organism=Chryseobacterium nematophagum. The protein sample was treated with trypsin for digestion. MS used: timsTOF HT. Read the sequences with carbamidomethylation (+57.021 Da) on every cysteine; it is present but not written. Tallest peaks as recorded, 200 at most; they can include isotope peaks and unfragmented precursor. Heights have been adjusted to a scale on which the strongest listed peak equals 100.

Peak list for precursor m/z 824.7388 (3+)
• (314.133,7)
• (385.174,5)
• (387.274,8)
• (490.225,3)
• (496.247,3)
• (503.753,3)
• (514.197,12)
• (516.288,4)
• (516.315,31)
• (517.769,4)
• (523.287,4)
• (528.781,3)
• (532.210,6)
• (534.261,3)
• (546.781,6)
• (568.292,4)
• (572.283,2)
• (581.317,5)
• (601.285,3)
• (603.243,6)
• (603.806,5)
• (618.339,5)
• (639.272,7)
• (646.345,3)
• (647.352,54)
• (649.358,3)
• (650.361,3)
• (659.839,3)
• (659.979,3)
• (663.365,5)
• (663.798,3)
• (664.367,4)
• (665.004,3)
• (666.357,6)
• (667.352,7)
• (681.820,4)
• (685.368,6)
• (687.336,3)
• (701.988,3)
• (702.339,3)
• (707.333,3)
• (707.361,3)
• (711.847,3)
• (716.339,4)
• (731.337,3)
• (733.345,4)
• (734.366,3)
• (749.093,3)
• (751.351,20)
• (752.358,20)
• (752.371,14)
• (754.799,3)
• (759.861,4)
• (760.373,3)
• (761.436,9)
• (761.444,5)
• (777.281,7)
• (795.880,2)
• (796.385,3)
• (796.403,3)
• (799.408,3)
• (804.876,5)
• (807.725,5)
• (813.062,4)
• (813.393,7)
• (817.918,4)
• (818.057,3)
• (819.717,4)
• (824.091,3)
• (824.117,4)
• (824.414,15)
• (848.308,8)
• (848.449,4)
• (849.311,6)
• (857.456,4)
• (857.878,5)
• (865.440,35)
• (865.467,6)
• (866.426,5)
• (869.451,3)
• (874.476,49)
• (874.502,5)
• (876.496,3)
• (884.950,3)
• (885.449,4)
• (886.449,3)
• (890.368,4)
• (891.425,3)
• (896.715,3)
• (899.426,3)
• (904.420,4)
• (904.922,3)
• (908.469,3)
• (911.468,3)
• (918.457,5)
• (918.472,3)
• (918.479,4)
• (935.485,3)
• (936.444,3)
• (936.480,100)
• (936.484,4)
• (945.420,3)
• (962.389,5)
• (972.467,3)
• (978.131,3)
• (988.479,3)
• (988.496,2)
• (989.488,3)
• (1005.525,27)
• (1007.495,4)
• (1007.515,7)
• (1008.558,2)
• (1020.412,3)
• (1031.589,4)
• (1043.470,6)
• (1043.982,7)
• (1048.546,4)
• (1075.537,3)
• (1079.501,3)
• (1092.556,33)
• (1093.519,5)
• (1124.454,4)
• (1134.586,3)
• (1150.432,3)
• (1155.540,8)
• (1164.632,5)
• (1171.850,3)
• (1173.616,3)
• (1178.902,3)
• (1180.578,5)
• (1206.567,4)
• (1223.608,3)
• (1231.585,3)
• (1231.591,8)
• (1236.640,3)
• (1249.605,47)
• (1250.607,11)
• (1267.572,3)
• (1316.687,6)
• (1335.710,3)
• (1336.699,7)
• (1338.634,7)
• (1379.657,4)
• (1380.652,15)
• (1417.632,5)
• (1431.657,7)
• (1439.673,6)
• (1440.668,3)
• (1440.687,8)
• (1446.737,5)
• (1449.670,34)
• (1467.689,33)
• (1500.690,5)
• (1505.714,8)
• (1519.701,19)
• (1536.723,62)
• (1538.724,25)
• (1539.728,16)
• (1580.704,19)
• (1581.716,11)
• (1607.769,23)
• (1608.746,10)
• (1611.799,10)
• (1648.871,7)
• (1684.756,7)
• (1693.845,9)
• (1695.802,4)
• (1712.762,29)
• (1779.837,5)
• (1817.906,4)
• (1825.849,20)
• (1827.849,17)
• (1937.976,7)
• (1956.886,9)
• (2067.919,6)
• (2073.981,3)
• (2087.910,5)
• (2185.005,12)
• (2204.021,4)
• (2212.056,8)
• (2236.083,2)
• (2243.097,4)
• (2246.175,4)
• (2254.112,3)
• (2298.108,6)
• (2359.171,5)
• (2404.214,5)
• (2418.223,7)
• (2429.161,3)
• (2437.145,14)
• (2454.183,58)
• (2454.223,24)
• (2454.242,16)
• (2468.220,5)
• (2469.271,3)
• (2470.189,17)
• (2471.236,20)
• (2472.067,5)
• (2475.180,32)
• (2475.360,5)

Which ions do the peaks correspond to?
387.27 = y3 +VIR, 516.32 = y4 +E, 647.35 = y5 +M, 874.48 = y7 +NL, 1005.53 = y8 +M, 1092.56 = y9 +S, 546.78 = y9 2+, 1223.61 = y10 +M, 1338.63 = y11 +D, 1439.67 = y12 +T, 1536.72 = y13 +P, 1607.77 = y14 +A, 639.27 = b6, 865.44 = b8 +II, 936.48 = b9 +A, 1134.59 = b11 +PT, 1249.61 = b12 +D, 1380.65 = b13 +M, 1467.69 = b14 +S, 1712.76 = b16 +MN, 1825.85 = b17 +L, 1956.89 = b18 +M, 1043.47 = b19 2+ +E, 2185.01 = b20 +V, 2298.11 = b21 +I, 857.46 = y7-NH3, 988.50 = y8-NH3, 1075.54 = y9-NH3, 1206.57 = y10-NH3, 1519.70 = y13-NH3, 759.86 = y13-H2O 2+, 795.88 = y14-NH3 2+, 908.47 = y16-H2O 2+, 918.46 = b9-H2O, 1231.59 = b12-H2O, 681.82 = b13-H2O 2+, 1449.67 = b14-H2O, 1580.70 = b15-H2O, 904.42 = b17-H2O 2+, 2067.92 = b19-H2O, 314.13 = int. PTD, 385.17 = int. APTD, 532.21 = int. PTDMS, 796.39 = y14-NH3 2+ 13C, 904.92 = b17-H2O 2+ 13C, 1250.61 = b12 13C, 1440.67 = y12 13C, 1440.69 = y12 13C, 1581.72 = b15-H2O 13C

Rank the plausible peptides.
EGVTHDIIAPTDMSMNLMEVIR, 99%

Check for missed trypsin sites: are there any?
No missed cleavages.

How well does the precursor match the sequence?
By calculation the m/z is 824.7359, which means an error of +3.5 ppm.

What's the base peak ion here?
m/z 936.480 is assigned as b9, that is, the first 9 residues (EGVTHDIIA), charge 1+.

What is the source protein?
Ferredoxin (D1631_15280, A0A3M7THZ8), residues 12 to 33 (not unique: other genes encoding it, 1).